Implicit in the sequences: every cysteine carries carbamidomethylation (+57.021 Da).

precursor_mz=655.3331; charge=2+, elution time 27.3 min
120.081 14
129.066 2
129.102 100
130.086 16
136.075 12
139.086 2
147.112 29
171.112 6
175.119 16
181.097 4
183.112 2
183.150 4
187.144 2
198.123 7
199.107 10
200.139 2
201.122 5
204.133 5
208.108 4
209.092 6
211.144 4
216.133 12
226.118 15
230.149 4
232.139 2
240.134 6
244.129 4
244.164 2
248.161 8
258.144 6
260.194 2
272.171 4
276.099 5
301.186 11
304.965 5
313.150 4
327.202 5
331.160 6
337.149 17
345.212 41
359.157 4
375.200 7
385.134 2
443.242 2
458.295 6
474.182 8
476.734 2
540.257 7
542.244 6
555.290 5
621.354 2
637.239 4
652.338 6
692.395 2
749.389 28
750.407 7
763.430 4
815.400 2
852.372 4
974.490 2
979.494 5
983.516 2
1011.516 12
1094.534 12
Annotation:
147.112 → y1
248.161 → y2
345.212 → y3
458.295 → y4
621.354 → y5
692.395 → y6
763.430 → y7
1094.534 → y10
216.133 → b2
331.160 → b3
852.372 → b8
129.102 → y1-H2O
130.086 → y1-NH3
230.149 → y2-H2O
327.202 → y3-H2O
198.123 → b2-H2O
199.107 → b2-NH3
313.150 → b3-H2O
226.118 → int. TAA-H2O
244.129 → int. TAA
359.157 → int. KDD
136.075 → imm(Y)
Candidate sequences:
1. SKDDTAAYLPTK, probability 99%
Backbone bonds with an ion: 9 of 11; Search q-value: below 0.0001; Taxon: Mus musculus; Residues whose order the peaks leave open: S1-K2, D4-T5

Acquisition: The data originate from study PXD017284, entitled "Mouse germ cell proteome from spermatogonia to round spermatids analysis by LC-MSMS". The specimen is from Mus musculus. Digested with trypsin. Run on Q Exactive HF, fragmented with HCD.